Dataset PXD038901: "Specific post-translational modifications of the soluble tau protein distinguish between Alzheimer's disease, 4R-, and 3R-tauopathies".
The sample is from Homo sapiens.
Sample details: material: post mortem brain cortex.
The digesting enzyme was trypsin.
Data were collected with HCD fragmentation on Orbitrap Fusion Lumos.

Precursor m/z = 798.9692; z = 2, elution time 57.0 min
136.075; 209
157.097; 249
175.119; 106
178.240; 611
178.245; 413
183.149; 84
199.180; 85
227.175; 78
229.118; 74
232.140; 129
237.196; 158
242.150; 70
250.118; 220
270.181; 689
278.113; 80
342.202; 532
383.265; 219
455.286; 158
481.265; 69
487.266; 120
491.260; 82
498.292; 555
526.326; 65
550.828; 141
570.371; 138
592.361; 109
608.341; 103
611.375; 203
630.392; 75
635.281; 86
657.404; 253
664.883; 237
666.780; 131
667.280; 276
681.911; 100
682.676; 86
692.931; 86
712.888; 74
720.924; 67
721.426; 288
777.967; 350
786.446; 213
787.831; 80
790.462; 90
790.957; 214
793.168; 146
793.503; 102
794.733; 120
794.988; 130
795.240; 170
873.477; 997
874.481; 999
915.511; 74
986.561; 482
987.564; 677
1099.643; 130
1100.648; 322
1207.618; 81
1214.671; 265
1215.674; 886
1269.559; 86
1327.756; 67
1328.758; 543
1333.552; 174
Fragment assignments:
- y(1), 175.119
- y(2), 232.140
- y(5), 570.371
- y(6), 657.404
- y(7), 786.446
- y(8), 873.477
- y(9), 986.561
- y(10), 1099.643
- y(11), 1214.671
- y(12), 1327.756
- y(13)^2+, 720.924
- b(1), 157.097
- b(2), 270.181
- b(3), 383.265
- b(4), 498.292
- b(5), 611.375
- precursor-NH3^2+, 790.462
- internal ILD, 342.202
- internal ILDL, 455.286
- y(8) iso1, 874.481
Plausible peptides:
  [+43.0058]-IILDLISESPIKGR (85%)
  none of these (15%)
Monoisotopic mass: 1595.9247 Da
Bond coverage: 11 of 13
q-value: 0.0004
Source protein: Heterogeneous nuclear ribonucleoprotein K (HNRNPK, P61978)
Position in protein: 208-221
Taxon: Homo sapiens
Observed mass: 1595.924 Da
Stretches of unproven order: P10-K12